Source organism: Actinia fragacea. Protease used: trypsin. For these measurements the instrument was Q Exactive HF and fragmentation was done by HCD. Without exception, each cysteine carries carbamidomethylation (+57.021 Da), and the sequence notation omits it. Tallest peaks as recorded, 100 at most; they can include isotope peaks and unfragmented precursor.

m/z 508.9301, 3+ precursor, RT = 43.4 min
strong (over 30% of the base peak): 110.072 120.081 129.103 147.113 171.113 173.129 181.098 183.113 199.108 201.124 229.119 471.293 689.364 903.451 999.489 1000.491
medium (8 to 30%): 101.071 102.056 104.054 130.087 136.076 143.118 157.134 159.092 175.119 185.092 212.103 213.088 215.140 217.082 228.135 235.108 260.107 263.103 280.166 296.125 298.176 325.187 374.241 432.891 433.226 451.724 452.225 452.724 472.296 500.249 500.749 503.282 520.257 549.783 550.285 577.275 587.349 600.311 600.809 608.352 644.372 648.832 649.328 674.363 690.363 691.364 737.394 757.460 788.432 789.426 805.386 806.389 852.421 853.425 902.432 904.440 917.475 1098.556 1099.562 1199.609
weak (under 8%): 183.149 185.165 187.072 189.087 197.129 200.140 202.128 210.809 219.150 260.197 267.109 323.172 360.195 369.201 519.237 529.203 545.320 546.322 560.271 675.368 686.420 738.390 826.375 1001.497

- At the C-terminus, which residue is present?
  Lysine (K)

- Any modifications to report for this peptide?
  No, none to report.

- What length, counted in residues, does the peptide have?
  13 residues.

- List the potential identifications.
  LDPTVFDEHPNLK
Certainty: 99%

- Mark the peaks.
  201.124 a2, 471.293 y4, 229.119 b2, 999.489 y8, 120.081 F immonium, 129.103 y1-H2O, 110.072 H immonium, 147.113 y1, 1000.491 y8 isotope, 500.249 y8++, 852.421 y7, 432.891 y11+++, 1098.556 y9, 130.087 y1-NH3, 374.241 y3, 433.226 y11+++ isotope, 472.296 y4 isotope, 737.394 y6, 1199.609 y10, 608.352 y5, 600.311 y10++, 500.749 y8++ isotope, 549.783 y9++, 325.187 internal PNL, 102.056 E immonium, 1099.562 y9 isotope, 298.176 a3, 648.832 y11++, 600.809 y10++ isotope, 550.285 y9++ isotope, 649.328 y11++ isotope, 853.425 y7 isotope, 369.201 y6++, 260.197 y2, 1001.497 y8 2nd isotope, 360.195 y6-H2O++, 529.203 internal FDEH, 560.271 internal PTVFD, 202.128 a2 isotope